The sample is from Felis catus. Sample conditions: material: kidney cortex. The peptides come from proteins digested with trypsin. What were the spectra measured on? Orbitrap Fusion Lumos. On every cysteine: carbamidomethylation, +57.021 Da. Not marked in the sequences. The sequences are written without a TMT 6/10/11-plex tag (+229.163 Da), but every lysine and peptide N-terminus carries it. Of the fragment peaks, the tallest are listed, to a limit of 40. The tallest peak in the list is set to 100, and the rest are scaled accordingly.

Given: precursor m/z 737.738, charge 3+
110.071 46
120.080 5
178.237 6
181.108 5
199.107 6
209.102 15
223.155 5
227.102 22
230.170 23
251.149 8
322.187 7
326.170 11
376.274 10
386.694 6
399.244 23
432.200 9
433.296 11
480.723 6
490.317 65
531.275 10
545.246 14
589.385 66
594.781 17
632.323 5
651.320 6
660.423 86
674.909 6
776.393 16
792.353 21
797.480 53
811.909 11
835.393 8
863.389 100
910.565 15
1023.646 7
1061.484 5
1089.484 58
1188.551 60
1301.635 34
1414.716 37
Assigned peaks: [(863.39, "b(5)"), (660.42, "y(5)"), (589.39, "y(4)"), (490.32, "y(3)"), (1188.55, "b(8)"), (1089.48, "b(7)"), (797.48, "y(6)"), (110.07, "imm H"), (1414.72, "b(10)"), (1301.64, "b(9)"), (399.24, "y(6)^2"), (230.17, "tag ion"), (227.10, "int PE"), (792.35, "b(4)"), (776.39, "b(11)^2"), (910.57, "y(7)"), (209.10, "int HA"), (433.30, "y(2)"), (811.91, "b(12)^2"), (326.17, "int PEV"), (531.28, "b(2)"), (376.27, "y(1)"), (251.15, "int LH"), (835.39, "a(5)"), (1023.65, "y(8)"), (322.19, "int LHA"), (674.91, "y(11)^2"), (199.11, "int PE-CO"), (1061.48, "a(7)"), (632.32, "b(3)"), (223.16, "int LH-CO"), (181.11, "int HA-CO")]
Rank 1: WDTCAPEVILHAVGGK - 0.99
Modifications: only the fixed ones | Matched intensity: 93% | Bond coverage: 13 of 15 | From protein: 3'(2'),5'-bisphosphate nucleotidase 1 (BPNT1, M3XEI7) | Protein positions: 261-276 | Neutral mass: 2210.192 Da | Residues whose order the peaks leave open: W1-D2, P6-E7